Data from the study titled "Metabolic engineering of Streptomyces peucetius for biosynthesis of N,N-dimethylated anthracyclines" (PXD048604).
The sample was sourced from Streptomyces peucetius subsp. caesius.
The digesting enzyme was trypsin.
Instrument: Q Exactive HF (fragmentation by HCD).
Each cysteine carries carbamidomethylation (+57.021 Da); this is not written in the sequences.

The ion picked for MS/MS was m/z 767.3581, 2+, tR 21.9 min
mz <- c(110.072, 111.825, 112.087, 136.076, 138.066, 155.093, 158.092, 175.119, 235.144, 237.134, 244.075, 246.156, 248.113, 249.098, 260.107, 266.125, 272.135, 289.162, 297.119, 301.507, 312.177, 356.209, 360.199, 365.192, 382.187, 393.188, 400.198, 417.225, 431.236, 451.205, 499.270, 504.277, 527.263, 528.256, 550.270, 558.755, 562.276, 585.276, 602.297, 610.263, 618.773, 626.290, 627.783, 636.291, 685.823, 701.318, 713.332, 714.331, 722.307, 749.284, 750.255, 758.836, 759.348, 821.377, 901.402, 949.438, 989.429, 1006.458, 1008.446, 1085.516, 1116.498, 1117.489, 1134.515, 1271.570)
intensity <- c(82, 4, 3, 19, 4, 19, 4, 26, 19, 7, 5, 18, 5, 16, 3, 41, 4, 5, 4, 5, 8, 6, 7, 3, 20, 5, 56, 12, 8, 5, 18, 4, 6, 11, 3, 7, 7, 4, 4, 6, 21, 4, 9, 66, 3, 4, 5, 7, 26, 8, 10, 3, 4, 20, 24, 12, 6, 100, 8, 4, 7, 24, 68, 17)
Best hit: YVHQGQVCMAANR, probability 99%
Calculated monoisotopic mass: 1532.6977 Da
Explained intensity: 73%
Bonds covered: 12 of 12
Observed mass: 1532.702 Da
Ion assignments: 175.119 (y1), 289.162 (y2), 360.199 (y3), 431.236 (y4), 562.276 (y5), 722.307 (y6), 821.377 (y7), 949.438 (y8), 1006.458 (y9), 1134.515 (y10), 1271.570 (y11), 636.291 (y11++), 685.823 (y12++), 400.198 (b3), 528.256 (b4), 585.276 (b5), 713.332 (b6), 158.092 (y1-NH3), 272.135 (y2-NH3), 989.429 (y9-NH3), 1117.489 (y10-NH3), 627.783 (y11-NH3++), 382.187 (b3-H2O), 235.144 (a2), 758.836 (prec-NH3++), 237.134 (internal VH), 260.107 (internal VC), 266.125 (internal HQ), 365.192 (internal VHQ), 451.205 (internal HQGQ), 110.072 (immonium H), 112.087 (immonium R-NH3), 136.076 (immonium Y)